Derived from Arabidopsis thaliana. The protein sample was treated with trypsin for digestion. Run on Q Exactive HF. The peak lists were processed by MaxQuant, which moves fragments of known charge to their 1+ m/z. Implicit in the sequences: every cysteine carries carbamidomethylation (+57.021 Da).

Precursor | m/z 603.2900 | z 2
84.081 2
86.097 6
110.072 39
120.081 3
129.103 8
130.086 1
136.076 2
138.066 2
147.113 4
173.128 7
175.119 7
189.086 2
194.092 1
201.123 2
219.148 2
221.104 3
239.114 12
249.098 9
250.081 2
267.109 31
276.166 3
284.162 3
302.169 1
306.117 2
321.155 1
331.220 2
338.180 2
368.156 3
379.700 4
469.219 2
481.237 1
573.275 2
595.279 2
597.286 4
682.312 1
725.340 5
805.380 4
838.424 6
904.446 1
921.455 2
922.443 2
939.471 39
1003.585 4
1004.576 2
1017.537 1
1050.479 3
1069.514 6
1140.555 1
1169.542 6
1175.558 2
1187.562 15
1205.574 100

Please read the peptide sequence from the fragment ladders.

The precursor m/z of 603.2900 at charge 2+ translates to a neutral mass of 1204.565 Da.

In the y series, reading runs from the C-terminus and begins at water plus a proton (19.018):
y1 175.119: +156.101 = R
y2 338.180: +163.061 = Y
y3 469.219: +131.039 = M
y4 597.286: +128.067 = Q
y5 725.340: +128.054 = Q
y6 838.424: +113.084 = L/I
y7 939.471: +101.047 = T
Intact peptide (MH+) less the final y ion: 266.10 = possibly E + H

b ions, from the N-terminus, starting at a proton (1.007):
b2 267.109: +266.102 = possibly E + H
b3 368.156: +101.047 = T
b4 481.237: +113.081 = L/I

Together the steps give (266.102 Da)TLQQMYR, with each open stretch written as its mass. L stands for leucine or isoleucine, which have the same mass.

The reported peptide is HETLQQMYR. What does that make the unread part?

HE weighs 266.102, for the gap of 266.102.
Its calculated mass is 1204.566 Da, and the precursor gives 1204.565.

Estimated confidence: 99%
Marked peaks:
ion	m/z
y1	175.119
y2	338.180
y3	469.219
y4	597.286
y5	725.340
y6	838.424
y7	939.471
b2	267.109
b3	368.156
b4	481.237
y2-NH3	321.155
y7-H2O	921.455
y7-NH3	922.443
b2-H2O	249.098
a2	239.114
precursor	1205.574
immonium L/I	86.097
immonium H	110.072
immonium Y	136.076